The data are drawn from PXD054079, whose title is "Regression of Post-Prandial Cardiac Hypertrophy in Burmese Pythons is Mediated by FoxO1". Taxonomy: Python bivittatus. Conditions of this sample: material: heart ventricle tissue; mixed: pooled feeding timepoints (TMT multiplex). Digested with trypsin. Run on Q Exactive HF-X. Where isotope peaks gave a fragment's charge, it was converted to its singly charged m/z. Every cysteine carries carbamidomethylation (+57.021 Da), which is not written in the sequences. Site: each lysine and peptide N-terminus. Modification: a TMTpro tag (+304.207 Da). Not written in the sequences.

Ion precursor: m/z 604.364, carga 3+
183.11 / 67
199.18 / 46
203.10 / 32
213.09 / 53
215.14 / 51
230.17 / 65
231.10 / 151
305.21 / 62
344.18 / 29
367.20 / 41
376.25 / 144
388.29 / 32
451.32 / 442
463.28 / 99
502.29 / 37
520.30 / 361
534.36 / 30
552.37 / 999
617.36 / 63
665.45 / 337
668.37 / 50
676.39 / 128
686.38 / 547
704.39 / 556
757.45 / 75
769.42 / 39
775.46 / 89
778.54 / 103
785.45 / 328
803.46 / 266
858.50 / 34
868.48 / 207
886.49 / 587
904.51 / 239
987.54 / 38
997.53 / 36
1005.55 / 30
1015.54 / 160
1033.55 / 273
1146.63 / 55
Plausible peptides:
* ASGPSVTELLTK - 0.60
* ASGPSVTELITK - 0.40
Observed mass: 1810.070 Da
Fragment matches, taking the likeliest candidate: int TE-CO at 203.10, int TE-H2O at 213.09, int LT at 215.14, int TE at 231.10, whole tag at 305.21, int TEL at 344.18, b1 at 376.25, y1 at 451.32, b2 at 463.28, b3-H2O at 502.29, b3 at 520.30, y2-H2O at 534.36, y2 at 552.37, b4 at 617.36, y3 at 665.45, a5 at 676.39, b5-H2O at 686.38, b5 at 704.39, a6 at 775.46, y4 at 778.54, b6-H2O at 785.45, b6 at 803.46, b7-H2O at 886.49, b7 at 904.51, a8 at 1005.55, b8-H2O at 1015.54, b8 at 1033.55, b9 at 1146.63